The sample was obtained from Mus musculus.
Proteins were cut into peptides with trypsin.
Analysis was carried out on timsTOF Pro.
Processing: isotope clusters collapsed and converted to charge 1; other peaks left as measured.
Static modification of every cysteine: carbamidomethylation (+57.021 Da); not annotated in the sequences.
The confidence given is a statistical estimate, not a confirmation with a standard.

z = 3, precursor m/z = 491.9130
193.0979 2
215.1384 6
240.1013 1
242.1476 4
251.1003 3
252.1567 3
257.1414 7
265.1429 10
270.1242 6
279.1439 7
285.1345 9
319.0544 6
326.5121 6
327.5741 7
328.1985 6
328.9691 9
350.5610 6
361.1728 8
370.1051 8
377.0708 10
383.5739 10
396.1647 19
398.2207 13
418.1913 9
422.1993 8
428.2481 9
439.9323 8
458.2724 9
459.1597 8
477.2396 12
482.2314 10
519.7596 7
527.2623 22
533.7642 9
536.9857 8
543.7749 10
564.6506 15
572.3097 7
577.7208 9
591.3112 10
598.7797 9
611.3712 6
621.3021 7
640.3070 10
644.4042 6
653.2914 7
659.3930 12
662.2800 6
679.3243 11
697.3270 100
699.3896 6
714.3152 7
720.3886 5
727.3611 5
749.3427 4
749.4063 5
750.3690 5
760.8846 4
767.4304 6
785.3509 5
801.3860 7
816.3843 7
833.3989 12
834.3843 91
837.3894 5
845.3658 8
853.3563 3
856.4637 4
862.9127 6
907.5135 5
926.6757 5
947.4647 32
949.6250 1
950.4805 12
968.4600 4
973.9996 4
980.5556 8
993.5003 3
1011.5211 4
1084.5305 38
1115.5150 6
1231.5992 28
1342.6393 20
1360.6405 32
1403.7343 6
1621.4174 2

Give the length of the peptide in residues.
It has 13 residues.

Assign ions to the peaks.
482.23	y4
640.31	y6
697.33	y7
834.38	y8
947.46	y9
1084.53	y10
1231.60	y11
1360.64	y12
527.26	b4
533.76	y10-H2O++
1342.64	y12-H2O
215.14	a2
257.14	internal FH-CO
285.13	internal FH
398.22	internal FHL

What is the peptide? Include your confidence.
- LEFHLHGGTSYGR (high)

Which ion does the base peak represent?
The ion at m/z 697.3270 is y7, corresponding to the last 7 residues (GGTSYGR), charge 1+.

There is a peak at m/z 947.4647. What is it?
The identity of the m/z 947.4647 peak is y9: the last 9 residues (LHGGTSYGR), charge 1+.